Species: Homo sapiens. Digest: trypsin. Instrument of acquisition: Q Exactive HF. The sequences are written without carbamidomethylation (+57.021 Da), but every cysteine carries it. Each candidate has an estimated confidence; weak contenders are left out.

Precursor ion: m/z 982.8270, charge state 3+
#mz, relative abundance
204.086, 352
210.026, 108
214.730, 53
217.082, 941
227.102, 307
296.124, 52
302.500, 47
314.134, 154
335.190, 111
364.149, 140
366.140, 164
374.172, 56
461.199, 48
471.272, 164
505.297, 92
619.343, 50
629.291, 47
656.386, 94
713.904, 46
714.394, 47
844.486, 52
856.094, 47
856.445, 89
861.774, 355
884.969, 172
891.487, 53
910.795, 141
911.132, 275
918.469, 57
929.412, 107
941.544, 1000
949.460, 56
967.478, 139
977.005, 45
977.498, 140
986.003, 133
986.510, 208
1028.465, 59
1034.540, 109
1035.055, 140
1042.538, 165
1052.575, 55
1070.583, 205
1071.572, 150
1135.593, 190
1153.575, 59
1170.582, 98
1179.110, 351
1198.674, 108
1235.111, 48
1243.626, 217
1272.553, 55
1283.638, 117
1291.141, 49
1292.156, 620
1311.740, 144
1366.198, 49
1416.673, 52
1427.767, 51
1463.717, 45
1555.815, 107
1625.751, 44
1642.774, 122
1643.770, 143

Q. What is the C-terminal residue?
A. Lysine, K.

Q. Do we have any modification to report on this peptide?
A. Yes: oxidation on W9.

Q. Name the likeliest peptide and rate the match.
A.
  SEFPESWLW(ox)NVEDLKEPPKNGISTK: 85%
  something unlisted: 15%

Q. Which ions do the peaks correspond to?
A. 217.082 = b2, 227.102 = int PE, 296.124 = int PES-H2O, 314.134 = int PES, 335.190 = y3, 364.149 = b3, 374.172 = int EFP, 461.199 = b4, 471.272 = y9^2+, 505.297 = y5, 619.343 = y6, 656.386 = y12^2+, 713.904 = y13^2+, 844.486 = y8, 861.774 = y22^3+, 884.969 = y16^2+, 910.795 = y23^3+, 911.132 = y23^3+ M+1, 941.544 = y9, 977.005 = y17-H2O^2+, 977.498 = y17-NH3^2+, 986.003 = y17^2+, 986.510 = y17^2+ M+1, 1042.538 = y18^2+, 1052.575 = y10-H2O, 1070.583 = y10, 1135.593 = y19^2+, 1170.582 = y20-NH3^2+, 1179.110 = y20^2+, 1198.674 = y11, 1235.111 = y21-NH3^2+, 1243.626 = y21^2+, 1283.638 = y22-NH3^2+, 1292.156 = y22^2+, 1311.740 = y12, 1555.815 = y14